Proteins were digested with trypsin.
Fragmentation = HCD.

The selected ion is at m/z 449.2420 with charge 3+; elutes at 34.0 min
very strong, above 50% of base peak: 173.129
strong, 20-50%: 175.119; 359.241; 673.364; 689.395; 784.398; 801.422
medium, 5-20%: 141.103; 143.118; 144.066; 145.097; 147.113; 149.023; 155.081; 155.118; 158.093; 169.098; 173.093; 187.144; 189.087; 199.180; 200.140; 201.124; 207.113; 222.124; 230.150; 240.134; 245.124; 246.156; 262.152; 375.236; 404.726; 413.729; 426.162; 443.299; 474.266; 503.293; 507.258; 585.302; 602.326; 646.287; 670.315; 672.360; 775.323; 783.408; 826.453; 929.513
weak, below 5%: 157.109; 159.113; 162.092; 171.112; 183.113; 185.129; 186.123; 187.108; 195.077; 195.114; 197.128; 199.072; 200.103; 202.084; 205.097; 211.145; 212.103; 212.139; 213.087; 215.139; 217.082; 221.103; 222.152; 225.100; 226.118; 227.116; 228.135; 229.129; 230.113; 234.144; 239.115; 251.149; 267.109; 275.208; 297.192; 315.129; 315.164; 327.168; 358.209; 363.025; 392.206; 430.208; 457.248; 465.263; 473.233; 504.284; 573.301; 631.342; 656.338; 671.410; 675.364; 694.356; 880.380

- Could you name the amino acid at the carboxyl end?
  Residue: arginine (R).

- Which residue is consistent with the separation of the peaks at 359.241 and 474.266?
  A gap of 115.025 fits aspartate (D), residue mass 115.027.

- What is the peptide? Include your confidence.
  TVDTKQAQDLAR, very strong

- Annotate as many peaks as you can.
  y1-H2O = 157.109 | y1-NH3 = 158.093 | a2 = 173.129 | y1 = 175.119 | b2-H2O = 183.113 | int. LA = 185.129 | int. DT-CO = 189.087 | int. DT-H2O = 199.072 | int. QA = 200.103 | b2 = 201.124 | int. TK-H2O = 212.139 | int. DT = 217.082 | y2-NH3 = 229.129 | int. TK = 230.150 | y2 = 246.156 | int. AQD = 315.129 | int. TKQ = 358.209 | y3 = 359.241 | y7-H2O^2 = 392.206 | y8^2 = 465.263 | int. DTKQ = 473.233 | y4 = 474.266 | y10^2 = 573.301 | y5-NH3 = 585.302 | y5 = 602.326 | y6-NH3 = 656.338 | y7-H2O = 783.408 | y7-NH3 = 784.398 | y7 = 801.422 | y8 = 929.513

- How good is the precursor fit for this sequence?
  m/z calculated: 449.2405. Resulting error: +3.3 ppm.

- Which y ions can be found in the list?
  y1, y2, y3, y4, y5, y7, y8 and y10.

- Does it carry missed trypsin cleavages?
  n = 1; after K5.

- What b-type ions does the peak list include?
  b2.